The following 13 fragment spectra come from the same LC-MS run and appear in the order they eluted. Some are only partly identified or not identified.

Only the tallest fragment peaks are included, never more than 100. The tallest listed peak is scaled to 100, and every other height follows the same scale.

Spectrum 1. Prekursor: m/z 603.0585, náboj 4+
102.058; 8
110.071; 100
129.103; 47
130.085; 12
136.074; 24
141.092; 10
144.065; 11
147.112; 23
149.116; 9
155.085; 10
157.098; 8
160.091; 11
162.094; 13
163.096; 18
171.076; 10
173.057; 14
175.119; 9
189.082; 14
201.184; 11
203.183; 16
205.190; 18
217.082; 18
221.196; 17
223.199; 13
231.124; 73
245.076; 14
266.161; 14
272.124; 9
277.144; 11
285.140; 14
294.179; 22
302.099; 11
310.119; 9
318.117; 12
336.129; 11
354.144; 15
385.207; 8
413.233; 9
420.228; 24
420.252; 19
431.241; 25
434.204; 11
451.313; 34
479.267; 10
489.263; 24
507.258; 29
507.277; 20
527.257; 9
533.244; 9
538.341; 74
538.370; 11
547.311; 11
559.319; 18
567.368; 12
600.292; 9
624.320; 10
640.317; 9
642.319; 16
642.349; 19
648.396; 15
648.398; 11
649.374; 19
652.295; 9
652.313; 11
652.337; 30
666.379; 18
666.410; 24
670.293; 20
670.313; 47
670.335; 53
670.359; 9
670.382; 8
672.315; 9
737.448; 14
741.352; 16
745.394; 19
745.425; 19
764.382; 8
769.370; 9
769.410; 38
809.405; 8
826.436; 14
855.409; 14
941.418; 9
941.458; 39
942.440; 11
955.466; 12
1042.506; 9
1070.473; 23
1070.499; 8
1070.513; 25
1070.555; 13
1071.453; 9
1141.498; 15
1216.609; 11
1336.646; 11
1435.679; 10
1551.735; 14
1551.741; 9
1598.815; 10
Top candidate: unassigned

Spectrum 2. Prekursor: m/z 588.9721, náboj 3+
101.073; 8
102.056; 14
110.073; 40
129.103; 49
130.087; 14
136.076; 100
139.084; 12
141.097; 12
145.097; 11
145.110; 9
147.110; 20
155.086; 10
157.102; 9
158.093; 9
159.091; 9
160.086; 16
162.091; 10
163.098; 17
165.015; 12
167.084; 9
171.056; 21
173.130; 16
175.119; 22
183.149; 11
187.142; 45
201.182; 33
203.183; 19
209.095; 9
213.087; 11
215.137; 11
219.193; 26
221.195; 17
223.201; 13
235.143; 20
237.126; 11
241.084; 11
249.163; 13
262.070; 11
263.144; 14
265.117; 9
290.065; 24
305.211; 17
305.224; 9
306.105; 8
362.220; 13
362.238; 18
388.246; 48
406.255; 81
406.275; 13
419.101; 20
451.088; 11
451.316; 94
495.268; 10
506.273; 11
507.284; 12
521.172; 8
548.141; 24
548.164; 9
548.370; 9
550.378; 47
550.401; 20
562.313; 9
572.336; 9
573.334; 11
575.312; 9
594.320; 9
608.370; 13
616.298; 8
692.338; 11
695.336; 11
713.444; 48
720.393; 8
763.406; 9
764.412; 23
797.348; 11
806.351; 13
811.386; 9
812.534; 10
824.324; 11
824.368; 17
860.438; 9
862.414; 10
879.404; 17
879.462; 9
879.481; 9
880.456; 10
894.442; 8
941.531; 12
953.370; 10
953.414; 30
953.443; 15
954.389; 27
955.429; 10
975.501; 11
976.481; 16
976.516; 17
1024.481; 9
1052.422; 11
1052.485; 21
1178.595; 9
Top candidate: no reliable match

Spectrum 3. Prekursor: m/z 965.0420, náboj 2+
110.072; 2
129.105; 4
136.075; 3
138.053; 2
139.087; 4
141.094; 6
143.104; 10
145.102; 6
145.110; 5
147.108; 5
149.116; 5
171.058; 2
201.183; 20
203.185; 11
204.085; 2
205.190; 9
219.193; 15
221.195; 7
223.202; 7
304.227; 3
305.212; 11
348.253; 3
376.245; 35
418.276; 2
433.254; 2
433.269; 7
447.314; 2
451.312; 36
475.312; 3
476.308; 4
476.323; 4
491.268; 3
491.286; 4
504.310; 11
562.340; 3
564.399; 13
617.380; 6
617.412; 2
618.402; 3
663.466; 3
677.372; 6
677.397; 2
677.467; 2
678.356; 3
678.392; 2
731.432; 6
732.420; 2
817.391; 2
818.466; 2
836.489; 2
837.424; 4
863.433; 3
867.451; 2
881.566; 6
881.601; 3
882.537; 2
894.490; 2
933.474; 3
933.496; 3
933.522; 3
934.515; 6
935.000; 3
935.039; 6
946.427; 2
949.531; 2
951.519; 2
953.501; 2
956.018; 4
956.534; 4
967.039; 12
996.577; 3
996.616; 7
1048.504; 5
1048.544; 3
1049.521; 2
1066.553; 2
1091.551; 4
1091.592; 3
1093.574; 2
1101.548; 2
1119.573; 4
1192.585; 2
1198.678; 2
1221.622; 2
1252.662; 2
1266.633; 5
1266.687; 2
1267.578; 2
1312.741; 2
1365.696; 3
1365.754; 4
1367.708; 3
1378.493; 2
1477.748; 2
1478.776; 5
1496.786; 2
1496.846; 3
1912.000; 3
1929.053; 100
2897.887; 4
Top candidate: no confident match

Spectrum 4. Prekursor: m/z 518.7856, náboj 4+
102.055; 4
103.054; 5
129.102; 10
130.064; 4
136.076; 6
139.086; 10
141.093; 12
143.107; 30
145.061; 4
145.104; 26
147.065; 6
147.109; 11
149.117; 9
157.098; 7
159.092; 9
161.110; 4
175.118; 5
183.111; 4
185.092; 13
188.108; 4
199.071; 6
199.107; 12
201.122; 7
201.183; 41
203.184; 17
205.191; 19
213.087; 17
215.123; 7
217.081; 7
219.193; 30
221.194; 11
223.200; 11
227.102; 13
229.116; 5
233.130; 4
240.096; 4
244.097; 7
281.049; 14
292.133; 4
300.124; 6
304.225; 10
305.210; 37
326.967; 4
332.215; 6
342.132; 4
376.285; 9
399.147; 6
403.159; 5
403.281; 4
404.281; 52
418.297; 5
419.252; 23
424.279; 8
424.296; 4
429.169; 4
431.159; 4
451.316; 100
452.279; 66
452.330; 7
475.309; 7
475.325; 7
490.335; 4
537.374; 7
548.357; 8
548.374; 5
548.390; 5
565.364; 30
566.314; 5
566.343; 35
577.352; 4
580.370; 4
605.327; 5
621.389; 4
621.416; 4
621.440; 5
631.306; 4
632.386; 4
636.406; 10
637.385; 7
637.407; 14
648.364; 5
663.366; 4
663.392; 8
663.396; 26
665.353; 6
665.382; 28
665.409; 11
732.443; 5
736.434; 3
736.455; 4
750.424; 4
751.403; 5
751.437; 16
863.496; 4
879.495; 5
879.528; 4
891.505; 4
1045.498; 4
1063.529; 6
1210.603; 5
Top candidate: [iTRAQ8plex]-VNFPENGFLSPDK[iTRAQ8plex]
ID confidence: good, 90%
Marked peaks: y1+ 451.32, b1+ 404.28, cleaved tag 305.21, y2+ 566.34, b3+ 665.38, y3+ 663.40, a3+ 637.41, a1+ 376.29, b3-NH3+ 648.36, a2+ 490.34, b5+ 891.51, E immonium 102.06, y4+ 750.42

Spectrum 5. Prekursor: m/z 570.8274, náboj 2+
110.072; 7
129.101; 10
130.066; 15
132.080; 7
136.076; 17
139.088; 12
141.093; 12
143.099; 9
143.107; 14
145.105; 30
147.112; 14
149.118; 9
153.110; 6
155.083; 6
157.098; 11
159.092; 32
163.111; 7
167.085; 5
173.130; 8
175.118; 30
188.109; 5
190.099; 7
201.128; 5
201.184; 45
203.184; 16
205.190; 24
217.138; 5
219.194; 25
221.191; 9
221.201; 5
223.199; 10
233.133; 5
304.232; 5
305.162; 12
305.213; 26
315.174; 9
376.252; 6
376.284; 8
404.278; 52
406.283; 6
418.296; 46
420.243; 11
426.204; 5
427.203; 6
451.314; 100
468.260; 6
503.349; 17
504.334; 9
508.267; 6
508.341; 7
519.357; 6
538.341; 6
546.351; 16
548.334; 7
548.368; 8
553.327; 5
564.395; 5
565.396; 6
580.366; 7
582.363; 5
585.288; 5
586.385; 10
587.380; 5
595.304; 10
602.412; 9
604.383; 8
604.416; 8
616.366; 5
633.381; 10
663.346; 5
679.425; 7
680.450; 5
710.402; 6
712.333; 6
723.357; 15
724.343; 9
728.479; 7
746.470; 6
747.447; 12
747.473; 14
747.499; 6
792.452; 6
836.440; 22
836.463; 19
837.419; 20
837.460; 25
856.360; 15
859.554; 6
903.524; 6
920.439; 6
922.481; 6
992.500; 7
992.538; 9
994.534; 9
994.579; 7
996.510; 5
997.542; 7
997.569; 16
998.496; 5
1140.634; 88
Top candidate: no confident match

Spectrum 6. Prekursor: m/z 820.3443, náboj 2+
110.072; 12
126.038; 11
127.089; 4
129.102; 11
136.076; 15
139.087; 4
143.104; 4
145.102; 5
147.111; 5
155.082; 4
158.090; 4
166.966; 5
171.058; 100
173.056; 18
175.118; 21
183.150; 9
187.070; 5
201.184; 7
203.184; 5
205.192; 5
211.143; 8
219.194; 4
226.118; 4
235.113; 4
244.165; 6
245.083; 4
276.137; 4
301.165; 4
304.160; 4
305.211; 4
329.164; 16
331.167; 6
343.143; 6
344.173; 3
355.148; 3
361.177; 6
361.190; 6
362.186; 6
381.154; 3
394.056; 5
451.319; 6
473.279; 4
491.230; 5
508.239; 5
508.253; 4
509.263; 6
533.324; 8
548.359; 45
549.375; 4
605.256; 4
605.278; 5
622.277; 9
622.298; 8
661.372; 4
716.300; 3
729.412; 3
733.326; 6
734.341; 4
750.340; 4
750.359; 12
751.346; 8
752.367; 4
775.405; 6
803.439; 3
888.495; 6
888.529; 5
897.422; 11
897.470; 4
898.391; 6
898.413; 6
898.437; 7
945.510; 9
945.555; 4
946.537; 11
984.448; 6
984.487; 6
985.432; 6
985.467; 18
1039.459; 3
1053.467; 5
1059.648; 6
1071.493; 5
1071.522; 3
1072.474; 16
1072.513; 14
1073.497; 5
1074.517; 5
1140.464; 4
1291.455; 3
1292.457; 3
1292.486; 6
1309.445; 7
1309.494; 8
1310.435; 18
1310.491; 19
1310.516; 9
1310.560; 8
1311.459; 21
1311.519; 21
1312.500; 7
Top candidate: no peptide assigned

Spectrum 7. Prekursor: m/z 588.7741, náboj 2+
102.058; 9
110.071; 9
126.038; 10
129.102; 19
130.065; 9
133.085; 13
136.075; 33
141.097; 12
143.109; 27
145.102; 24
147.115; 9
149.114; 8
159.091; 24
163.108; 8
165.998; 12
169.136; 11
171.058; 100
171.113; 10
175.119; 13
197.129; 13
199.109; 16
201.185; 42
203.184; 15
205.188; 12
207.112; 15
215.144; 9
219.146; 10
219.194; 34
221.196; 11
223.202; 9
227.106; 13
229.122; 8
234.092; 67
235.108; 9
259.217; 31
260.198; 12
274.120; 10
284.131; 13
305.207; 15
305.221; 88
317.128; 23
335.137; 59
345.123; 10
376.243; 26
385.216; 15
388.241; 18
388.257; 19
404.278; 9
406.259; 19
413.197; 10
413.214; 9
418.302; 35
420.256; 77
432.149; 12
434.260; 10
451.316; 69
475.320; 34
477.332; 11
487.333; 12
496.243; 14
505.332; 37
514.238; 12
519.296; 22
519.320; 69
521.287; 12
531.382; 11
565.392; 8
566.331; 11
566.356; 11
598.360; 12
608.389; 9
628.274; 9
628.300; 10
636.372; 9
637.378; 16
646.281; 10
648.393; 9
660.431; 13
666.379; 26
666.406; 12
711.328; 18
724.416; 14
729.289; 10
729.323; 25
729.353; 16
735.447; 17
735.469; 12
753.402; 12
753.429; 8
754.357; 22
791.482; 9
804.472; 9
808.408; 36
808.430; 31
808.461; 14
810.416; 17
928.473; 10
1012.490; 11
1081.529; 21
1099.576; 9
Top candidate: unknown

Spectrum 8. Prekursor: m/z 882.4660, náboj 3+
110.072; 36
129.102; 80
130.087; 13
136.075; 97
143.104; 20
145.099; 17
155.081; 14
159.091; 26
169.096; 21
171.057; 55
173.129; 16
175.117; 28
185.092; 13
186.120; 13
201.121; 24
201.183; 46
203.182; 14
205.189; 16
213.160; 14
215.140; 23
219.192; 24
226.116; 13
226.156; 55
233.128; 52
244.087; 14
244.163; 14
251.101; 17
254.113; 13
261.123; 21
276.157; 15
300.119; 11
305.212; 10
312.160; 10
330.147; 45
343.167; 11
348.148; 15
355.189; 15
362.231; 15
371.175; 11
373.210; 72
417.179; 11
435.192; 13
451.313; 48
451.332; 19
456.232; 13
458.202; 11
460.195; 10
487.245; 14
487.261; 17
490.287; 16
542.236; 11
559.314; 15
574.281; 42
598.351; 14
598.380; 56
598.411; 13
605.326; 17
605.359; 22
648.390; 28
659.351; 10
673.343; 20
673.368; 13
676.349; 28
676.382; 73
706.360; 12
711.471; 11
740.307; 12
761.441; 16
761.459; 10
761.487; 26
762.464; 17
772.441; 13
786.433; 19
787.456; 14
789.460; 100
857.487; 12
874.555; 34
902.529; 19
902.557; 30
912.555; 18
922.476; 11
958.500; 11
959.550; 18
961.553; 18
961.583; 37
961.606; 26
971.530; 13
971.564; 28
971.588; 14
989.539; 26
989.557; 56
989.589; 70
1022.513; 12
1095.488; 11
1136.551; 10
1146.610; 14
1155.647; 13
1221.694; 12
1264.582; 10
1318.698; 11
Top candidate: no confident match

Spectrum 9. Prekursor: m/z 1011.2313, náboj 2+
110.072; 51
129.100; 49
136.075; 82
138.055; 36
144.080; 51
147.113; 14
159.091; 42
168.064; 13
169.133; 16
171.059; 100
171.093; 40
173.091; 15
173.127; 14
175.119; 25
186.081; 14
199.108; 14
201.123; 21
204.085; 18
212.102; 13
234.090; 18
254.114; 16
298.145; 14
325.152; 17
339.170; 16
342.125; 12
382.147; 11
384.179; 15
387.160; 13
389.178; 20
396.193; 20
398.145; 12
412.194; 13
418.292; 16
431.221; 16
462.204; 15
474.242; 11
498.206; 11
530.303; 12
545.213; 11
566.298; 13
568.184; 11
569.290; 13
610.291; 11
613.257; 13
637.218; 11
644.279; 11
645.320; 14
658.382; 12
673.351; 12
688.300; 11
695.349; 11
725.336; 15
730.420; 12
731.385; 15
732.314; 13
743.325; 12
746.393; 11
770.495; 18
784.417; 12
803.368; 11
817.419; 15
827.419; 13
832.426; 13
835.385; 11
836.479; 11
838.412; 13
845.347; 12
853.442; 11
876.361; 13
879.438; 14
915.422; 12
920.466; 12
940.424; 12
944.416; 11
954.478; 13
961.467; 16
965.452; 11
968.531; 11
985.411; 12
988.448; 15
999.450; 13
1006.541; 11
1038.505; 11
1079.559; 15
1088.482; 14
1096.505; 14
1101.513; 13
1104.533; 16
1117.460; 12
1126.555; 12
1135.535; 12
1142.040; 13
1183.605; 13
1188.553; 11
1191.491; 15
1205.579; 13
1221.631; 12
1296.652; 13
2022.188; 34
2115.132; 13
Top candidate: no confident match

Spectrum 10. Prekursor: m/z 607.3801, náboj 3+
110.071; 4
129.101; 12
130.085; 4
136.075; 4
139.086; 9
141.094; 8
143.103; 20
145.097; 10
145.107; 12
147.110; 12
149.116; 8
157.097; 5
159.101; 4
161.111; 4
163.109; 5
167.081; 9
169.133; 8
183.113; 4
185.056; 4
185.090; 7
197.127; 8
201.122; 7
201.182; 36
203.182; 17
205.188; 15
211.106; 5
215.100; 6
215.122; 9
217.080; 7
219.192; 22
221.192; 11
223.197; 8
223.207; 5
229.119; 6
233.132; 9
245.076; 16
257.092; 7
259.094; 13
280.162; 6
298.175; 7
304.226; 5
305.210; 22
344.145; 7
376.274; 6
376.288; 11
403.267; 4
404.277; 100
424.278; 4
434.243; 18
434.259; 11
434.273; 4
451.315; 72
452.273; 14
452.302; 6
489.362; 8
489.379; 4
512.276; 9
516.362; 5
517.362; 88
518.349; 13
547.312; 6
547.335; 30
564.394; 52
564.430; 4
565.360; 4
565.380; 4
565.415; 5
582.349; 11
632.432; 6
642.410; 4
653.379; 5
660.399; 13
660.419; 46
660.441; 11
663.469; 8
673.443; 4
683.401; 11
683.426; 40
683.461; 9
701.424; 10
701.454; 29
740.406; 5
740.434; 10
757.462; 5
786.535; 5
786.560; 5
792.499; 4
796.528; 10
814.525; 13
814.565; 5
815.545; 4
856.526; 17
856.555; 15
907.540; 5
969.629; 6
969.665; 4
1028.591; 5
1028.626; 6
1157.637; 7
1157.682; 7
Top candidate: unassigned

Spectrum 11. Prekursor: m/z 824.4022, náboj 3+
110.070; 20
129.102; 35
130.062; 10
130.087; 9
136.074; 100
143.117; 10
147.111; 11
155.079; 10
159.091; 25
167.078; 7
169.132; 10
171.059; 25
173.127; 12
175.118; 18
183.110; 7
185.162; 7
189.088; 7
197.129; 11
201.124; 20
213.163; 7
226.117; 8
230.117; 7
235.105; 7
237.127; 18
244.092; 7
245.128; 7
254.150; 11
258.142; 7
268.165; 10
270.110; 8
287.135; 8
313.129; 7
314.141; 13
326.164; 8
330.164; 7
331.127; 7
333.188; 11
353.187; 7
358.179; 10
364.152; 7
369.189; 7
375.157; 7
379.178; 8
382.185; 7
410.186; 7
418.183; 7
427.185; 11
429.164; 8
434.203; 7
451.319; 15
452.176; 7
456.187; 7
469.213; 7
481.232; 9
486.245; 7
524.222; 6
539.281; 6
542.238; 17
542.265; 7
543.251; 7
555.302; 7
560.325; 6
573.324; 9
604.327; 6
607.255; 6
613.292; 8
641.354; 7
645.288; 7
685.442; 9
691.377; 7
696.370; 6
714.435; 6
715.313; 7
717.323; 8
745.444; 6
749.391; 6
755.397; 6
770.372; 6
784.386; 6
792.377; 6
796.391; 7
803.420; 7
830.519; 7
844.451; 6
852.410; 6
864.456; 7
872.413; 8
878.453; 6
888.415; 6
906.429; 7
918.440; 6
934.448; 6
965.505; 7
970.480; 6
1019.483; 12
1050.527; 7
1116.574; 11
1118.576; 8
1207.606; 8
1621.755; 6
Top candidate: no peptide assigned

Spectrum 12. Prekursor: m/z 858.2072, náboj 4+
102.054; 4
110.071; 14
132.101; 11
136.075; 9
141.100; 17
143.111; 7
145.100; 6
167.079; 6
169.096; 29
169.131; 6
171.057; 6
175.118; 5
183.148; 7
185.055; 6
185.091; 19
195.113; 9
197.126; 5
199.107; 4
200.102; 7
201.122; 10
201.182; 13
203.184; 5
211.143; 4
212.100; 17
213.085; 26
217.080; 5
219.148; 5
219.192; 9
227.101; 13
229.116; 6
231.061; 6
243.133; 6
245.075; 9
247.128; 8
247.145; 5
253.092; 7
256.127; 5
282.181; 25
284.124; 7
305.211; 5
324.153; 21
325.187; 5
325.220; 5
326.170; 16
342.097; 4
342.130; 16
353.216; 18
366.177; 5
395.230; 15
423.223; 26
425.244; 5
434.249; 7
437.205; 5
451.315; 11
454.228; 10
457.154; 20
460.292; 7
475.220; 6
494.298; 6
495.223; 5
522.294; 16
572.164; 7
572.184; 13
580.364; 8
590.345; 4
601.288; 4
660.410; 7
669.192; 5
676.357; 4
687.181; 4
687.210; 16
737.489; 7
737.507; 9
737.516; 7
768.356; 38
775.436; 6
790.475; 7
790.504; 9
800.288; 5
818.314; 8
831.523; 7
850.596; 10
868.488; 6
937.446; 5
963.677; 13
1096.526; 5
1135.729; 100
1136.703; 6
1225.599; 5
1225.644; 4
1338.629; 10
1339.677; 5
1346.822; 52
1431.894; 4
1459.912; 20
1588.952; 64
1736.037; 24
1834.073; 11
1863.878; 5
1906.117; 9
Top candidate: [iTRAQ8plex]-EVGIEFMDLYSHLVPVYDVEPLEK[iTRAQ8plex]
ID confidence: speculative, 30%
Marked peaks: H immonium 110.07, y1+ 451.32, Y immonium 136.08, y4+ 790.50, y2+ 580.36, b1+ 434.25, b8+ 1225.60, cleaved tag 305.21, b3+ 590.35, E immonium 102.05

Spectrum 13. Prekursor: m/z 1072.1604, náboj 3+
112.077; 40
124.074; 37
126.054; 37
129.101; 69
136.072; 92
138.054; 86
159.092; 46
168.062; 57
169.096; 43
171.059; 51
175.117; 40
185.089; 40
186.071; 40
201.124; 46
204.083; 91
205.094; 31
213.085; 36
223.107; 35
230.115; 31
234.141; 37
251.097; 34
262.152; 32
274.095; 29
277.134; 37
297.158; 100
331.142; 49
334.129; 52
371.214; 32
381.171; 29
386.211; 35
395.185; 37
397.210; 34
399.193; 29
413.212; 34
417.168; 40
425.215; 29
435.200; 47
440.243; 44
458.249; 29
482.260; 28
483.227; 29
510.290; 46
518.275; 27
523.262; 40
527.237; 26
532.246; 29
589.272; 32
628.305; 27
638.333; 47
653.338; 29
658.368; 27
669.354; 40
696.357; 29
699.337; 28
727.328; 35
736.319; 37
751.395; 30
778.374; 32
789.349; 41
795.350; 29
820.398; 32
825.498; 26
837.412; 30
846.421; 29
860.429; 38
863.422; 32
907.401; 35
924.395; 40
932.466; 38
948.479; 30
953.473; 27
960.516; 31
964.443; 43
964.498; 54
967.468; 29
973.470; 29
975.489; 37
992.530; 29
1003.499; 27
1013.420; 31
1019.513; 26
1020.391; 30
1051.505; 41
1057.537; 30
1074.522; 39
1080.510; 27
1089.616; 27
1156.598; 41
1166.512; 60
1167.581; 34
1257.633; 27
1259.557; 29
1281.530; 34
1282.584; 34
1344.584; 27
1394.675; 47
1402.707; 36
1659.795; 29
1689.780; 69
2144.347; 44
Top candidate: no peptide assigned

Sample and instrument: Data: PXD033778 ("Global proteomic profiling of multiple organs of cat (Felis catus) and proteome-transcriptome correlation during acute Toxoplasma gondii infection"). The analysed material came from Felis catus. Recorded for this sample: time: 7 days post-infection. The peptides result from digestion with trypsin. Recorded on TripleTOF 5600.